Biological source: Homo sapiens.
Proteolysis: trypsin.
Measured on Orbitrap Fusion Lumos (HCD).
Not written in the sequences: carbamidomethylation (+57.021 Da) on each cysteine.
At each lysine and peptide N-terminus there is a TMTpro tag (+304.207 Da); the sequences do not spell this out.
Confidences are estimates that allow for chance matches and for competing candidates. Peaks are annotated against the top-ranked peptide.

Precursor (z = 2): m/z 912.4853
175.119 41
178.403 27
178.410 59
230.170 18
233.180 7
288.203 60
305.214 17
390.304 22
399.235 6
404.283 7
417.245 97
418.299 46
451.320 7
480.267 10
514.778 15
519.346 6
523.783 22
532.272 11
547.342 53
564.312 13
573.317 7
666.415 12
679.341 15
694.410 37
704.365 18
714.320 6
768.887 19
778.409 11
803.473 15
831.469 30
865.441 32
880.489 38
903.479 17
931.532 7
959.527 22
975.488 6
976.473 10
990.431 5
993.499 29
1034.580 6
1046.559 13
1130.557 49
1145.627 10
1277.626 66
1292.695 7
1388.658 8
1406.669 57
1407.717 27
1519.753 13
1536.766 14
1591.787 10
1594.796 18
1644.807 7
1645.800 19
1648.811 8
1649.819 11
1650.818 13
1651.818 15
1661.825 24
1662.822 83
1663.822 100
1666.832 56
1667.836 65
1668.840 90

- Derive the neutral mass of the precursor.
  Mass (neutral) 1822.956 Da, computed as (m/z − 1.00728) × 2.

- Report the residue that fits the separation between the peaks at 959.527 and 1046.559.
  They sit 87.032 apart, and that matches serine (S) (residue mass 87.032).

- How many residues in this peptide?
  Number of residues: 12.

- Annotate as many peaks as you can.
  y1 at 175.119, y2 at 288.203, intact tag at 305.214, a1 at 390.304, y3-H2O at 399.235, y3 at 417.245, b1 at 418.299, b6-H2O^2+ at 514.778, a2 at 519.346, b6^2+ at 523.783, y4 at 532.272, b2 at 547.342, b7-H2O^2+ at 564.312, b7^2+ at 573.317, a3 at 666.415, y5 at 679.341, b3 at 694.410, b9^2+ at 704.365, b10^2+ at 768.887, y6 at 778.409, a4 at 803.473, b4 at 831.469, y7 at 865.441, parent-H2O^2+ at 903.479, a5 at 931.532, b5 at 959.527, y8-H2O at 975.488, y8-NH3 at 976.473, y8 at 993.499, b6 at 1046.559, y9 at 1130.557, b7 at 1145.627, y10 at 1277.626, b8 at 1292.695, y11-H2O at 1388.658, y11 at 1406.669, b9 at 1407.717, b10 at 1536.766

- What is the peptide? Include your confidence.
  LEFHQSVFDELR
Match confidence: firm
Also possible: none